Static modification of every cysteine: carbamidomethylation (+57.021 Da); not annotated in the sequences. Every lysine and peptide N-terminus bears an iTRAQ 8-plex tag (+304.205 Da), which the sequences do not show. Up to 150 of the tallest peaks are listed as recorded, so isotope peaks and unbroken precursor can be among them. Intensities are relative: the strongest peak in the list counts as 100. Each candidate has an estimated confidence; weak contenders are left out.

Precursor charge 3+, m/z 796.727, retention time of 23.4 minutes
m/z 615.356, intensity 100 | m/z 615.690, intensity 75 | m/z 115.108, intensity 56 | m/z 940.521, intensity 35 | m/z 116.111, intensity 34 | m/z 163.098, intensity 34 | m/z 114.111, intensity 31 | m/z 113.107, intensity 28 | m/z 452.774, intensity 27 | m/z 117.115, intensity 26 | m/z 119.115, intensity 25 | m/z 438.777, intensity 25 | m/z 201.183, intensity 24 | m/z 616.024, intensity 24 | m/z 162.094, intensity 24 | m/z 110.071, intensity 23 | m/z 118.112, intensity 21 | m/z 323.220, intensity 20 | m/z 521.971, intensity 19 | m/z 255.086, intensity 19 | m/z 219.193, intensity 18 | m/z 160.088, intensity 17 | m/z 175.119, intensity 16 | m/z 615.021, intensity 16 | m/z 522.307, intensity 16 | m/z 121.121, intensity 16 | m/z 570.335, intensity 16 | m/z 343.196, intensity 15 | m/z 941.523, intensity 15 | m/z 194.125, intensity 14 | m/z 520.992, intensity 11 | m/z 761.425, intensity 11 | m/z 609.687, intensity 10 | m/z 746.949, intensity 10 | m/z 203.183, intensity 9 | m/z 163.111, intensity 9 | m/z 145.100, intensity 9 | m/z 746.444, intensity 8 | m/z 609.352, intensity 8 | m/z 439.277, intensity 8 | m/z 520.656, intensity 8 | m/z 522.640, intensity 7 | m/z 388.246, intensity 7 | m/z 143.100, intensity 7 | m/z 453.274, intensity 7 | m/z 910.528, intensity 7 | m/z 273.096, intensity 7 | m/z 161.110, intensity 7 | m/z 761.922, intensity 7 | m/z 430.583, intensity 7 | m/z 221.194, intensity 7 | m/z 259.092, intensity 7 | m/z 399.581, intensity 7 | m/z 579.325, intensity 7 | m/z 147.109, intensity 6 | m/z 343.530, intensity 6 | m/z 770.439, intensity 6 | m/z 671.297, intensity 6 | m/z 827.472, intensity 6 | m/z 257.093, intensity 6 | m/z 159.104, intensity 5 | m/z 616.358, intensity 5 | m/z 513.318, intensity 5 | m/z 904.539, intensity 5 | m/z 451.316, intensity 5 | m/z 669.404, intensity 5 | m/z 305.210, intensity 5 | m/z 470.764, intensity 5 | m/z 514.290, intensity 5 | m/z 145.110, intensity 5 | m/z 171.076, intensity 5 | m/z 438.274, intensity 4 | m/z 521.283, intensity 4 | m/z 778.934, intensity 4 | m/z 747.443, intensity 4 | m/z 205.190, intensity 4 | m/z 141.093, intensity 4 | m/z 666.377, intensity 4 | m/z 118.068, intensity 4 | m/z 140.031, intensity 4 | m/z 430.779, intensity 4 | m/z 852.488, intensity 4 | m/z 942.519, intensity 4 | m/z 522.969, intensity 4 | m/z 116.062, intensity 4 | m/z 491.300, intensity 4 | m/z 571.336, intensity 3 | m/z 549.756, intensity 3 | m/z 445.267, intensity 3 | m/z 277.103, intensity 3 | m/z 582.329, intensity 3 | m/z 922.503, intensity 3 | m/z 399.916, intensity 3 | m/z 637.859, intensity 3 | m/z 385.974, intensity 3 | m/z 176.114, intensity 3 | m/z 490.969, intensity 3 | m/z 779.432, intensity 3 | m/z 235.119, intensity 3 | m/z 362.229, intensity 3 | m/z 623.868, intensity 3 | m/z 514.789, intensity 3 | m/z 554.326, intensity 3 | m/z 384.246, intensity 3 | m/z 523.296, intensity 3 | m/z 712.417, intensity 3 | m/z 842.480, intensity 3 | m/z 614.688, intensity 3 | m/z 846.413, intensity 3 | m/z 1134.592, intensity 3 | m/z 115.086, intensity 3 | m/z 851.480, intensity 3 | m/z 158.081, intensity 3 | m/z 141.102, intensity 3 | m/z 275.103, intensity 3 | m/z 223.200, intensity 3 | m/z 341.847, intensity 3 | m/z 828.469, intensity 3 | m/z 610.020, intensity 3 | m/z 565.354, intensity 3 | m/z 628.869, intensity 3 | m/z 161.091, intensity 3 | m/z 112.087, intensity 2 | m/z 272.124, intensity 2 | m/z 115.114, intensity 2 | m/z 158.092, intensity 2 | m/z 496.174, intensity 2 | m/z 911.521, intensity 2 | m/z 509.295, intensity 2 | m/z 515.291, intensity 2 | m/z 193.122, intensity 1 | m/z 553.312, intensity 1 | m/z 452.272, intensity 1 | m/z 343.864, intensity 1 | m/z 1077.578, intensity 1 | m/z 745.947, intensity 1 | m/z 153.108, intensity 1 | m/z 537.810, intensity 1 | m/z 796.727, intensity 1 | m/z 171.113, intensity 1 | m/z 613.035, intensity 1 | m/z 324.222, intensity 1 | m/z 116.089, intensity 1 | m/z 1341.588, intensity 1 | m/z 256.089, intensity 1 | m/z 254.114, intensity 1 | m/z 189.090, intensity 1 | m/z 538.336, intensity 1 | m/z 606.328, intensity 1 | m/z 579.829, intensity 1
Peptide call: TDTSHHDQDHPTFNK
Assignment confidence: moderate, 80%
Measured neutral mass: 2387.159 Da
Assigned peaks: tag reporter 115.108, tag reporter 116.111, tag reporter 114.111, tag reporter 113.107, tag reporter 117.115, tag reporter 119.115, Imm-H 110.071, tag reporter 118.112, tag reporter 121.121, y5+ 910.528, b9++ 671.297, y1+ 451.316, whole tag 305.210, b2+ 521.283, b7++ 549.756, y3+ 712.417, b5+ 846.413, y2+ 565.354, tag reporter 115.114, precursor+++ 796.727, b9+ 1341.588

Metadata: Sample: Homo sapiens. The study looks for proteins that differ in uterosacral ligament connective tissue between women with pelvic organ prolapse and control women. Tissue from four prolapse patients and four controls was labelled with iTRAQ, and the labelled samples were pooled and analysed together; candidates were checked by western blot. Experimental condition: material: uterosacral ligament connective tissue. Protease used: trypsin. These spectra were measured on Q Exactive.